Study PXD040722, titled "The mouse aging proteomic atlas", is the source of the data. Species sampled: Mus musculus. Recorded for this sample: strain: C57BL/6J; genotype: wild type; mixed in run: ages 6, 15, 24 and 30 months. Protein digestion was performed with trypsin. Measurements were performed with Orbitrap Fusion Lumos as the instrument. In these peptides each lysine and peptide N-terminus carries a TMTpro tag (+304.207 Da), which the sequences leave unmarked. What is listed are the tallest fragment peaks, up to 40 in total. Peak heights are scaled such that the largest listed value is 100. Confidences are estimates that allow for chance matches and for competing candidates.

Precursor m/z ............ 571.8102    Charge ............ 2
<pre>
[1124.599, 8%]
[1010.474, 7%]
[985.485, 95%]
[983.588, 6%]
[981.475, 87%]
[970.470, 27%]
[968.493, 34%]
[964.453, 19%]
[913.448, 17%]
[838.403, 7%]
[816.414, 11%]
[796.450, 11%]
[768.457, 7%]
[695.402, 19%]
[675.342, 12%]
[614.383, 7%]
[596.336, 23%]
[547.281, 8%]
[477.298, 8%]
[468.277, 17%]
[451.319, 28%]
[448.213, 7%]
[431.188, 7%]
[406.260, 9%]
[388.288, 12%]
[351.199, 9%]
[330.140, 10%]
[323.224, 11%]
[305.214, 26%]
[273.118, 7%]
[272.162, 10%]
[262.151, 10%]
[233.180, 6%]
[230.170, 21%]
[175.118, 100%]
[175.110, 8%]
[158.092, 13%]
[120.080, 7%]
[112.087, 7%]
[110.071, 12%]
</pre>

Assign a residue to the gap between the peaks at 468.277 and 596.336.
Peak-to-peak difference 128.059; matches glutamine (Q), residue mass 128.059.

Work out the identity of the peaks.
immonium R-NH3	112.087
y1-NH3	158.092
y1	175.118
y2-NH3	273.118
intact tag	305.214
y3-NH3	330.140
y4-NH3	431.188
y4	448.213
b1	468.277
y5	547.281
b2	596.336
y6	675.342
b3	695.402
a4	768.457
b4	796.450
b6	968.493

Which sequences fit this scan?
{"YQVTGDR": "near certain"}

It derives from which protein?
m7GpppX diphosphatase (Dcps, Q9DAR7), residues 255 to 261.

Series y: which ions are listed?
y1, y4, y5 and y6.

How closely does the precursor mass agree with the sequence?
Expected m/z 571.8099; deviation +0.5 ppm.

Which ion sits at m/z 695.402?
The signal at m/z 695.402 is annotated b3: the first 3 residues (YQV), charge 1+.